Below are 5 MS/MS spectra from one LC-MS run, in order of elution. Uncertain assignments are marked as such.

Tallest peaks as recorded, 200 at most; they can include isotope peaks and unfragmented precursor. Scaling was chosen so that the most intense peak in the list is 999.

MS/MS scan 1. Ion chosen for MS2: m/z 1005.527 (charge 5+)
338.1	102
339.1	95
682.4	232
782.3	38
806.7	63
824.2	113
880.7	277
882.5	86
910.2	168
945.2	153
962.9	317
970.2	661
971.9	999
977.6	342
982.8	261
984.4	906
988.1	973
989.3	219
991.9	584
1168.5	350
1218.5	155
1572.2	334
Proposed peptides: not identified

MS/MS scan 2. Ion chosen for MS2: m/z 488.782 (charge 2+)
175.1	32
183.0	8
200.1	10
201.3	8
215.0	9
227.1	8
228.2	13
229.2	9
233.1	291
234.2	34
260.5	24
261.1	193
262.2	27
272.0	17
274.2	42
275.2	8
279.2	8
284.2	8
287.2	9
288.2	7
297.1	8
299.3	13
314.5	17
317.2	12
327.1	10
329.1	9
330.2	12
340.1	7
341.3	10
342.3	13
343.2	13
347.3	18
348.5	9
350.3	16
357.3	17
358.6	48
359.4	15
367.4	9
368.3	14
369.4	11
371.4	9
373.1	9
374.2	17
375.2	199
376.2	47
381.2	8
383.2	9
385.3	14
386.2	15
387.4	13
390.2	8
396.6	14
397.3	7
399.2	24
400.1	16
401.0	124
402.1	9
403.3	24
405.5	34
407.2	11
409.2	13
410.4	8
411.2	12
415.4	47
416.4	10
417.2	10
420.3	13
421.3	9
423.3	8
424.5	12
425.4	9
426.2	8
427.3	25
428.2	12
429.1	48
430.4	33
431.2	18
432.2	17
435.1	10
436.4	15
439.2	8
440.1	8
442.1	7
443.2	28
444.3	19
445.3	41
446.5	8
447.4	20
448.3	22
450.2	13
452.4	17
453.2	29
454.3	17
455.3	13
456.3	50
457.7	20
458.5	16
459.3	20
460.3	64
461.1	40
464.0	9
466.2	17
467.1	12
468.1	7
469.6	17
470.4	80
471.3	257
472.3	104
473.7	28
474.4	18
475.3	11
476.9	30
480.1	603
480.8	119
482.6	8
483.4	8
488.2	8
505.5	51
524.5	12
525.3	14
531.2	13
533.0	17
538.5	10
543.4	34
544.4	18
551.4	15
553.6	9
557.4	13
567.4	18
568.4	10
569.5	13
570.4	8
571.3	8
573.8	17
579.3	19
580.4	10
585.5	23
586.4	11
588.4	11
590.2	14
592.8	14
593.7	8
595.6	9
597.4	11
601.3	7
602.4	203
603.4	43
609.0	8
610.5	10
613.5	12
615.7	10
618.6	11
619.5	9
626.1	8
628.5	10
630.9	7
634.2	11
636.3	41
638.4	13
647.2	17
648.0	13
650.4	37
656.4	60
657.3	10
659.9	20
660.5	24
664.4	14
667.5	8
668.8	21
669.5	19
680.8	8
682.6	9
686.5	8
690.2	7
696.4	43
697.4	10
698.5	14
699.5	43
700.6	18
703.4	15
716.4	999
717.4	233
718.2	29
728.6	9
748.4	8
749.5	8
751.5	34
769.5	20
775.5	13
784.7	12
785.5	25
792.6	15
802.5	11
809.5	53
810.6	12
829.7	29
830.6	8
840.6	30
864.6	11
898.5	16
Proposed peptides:
  FLNLNTVR: 0.75
Assigned peaks: 175.1 -> y1 +R, 274.2 -> y2 +V, 716.4 -> y6, 261.1 -> b2 +FL, 699.5 -> y6-NH3, 470.4 -> b4-H2O, 233.1 -> a2, 460.3 -> a4, 375.2 -> b3 or y3, 471.3 -> b4-NH3 or y4-H2O, 602.4 -> y5 or b5, 480.1 -> p-H2O++, 700.6 -> y6-NH3 M+1, 717.4 -> y6 M+1

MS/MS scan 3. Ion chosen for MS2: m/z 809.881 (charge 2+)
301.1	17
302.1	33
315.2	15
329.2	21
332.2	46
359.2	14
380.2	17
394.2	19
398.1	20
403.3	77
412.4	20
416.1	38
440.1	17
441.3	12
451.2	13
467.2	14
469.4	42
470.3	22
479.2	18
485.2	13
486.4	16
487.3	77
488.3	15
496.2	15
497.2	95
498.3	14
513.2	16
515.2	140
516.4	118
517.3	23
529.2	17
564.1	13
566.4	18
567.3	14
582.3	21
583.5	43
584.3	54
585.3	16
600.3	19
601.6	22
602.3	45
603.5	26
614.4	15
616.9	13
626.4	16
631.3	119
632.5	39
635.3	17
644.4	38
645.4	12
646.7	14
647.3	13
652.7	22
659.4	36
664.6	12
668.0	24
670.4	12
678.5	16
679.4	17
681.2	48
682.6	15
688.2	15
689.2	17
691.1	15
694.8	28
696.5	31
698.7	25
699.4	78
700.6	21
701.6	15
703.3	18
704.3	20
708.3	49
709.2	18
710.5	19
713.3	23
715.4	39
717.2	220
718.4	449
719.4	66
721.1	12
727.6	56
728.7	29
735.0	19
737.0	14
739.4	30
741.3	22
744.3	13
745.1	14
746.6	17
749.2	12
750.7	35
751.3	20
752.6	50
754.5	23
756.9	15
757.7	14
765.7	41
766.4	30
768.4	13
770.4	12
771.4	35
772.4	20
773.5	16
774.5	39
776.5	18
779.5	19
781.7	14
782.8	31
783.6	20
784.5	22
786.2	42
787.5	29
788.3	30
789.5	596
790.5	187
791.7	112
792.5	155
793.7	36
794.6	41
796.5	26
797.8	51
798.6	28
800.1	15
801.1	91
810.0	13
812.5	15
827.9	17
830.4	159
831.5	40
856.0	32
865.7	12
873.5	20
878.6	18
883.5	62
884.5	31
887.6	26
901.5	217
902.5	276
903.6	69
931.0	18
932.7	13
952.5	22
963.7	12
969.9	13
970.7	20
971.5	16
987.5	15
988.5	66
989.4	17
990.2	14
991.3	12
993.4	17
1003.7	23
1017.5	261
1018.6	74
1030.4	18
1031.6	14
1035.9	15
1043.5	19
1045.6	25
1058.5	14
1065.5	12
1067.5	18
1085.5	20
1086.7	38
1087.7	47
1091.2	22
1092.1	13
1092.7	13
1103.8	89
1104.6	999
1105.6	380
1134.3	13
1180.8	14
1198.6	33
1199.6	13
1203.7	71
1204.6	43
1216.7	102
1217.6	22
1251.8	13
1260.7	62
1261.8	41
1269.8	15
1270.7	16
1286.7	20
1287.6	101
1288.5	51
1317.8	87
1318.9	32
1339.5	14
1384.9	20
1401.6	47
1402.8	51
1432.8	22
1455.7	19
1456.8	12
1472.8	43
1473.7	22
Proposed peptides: unknown

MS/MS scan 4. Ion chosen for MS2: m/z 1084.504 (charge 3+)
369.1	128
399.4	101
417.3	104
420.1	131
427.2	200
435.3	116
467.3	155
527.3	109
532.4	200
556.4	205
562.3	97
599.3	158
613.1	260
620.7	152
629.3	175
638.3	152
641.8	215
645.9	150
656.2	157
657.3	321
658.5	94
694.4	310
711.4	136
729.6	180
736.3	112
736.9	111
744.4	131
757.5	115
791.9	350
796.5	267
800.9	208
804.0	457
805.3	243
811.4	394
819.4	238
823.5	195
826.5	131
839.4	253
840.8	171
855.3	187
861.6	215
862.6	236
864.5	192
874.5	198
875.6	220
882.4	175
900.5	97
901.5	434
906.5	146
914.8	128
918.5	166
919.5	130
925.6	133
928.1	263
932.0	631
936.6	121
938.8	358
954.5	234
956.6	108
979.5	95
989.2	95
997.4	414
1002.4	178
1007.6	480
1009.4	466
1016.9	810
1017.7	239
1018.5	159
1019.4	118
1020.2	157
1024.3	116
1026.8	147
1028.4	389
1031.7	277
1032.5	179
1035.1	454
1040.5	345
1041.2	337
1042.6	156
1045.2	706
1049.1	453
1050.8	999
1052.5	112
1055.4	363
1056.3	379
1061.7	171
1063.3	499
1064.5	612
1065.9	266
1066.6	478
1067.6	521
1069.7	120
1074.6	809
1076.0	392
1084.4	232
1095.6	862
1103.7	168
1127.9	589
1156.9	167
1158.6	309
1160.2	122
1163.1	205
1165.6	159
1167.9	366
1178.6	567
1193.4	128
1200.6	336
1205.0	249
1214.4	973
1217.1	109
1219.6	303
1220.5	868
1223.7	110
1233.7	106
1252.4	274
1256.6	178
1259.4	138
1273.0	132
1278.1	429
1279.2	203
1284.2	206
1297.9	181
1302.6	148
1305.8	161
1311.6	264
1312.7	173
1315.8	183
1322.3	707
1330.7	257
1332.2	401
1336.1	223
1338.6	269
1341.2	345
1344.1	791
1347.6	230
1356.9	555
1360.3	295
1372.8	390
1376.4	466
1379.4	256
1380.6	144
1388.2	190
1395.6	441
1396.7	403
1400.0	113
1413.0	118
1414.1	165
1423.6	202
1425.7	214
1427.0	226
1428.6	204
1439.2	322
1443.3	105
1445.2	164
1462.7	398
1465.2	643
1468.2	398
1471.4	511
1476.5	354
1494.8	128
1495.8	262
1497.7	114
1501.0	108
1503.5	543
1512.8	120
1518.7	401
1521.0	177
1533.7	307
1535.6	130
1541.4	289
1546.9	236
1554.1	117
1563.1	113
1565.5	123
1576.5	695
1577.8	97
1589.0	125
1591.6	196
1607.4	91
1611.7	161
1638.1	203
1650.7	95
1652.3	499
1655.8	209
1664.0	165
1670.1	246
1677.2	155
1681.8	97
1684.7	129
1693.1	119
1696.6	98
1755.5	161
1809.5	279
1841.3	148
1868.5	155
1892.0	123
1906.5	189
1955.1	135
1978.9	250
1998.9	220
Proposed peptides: unknown

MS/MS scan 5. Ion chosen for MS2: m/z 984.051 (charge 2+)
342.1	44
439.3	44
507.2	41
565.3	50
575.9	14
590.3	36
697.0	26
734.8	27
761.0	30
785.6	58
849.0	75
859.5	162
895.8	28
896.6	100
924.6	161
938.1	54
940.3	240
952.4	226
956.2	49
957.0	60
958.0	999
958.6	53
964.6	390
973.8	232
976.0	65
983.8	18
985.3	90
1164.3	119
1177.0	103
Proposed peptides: no peptide assigned

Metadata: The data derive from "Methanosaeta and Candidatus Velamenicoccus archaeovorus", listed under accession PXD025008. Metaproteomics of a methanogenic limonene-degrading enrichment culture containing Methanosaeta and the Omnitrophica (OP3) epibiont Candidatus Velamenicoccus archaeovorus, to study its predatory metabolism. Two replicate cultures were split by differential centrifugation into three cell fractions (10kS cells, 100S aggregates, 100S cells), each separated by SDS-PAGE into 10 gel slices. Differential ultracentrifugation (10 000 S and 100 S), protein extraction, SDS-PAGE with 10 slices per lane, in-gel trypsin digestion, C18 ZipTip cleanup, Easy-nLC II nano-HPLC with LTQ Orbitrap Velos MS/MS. Sample conditions: run type: fraction series; organism: Methanosaeta and Candidatus Velamenicoccus archaeovorus (enrichment culture); material: cells; medium: methanogenic medium with limonene as carbon source; fraction: gel slice 02. The proteins were cleaved with trypsin. Fragmentation by CID; spectra measured on LTQ Orbitrap Velos. Fragment tolerance: 0.5 m/z.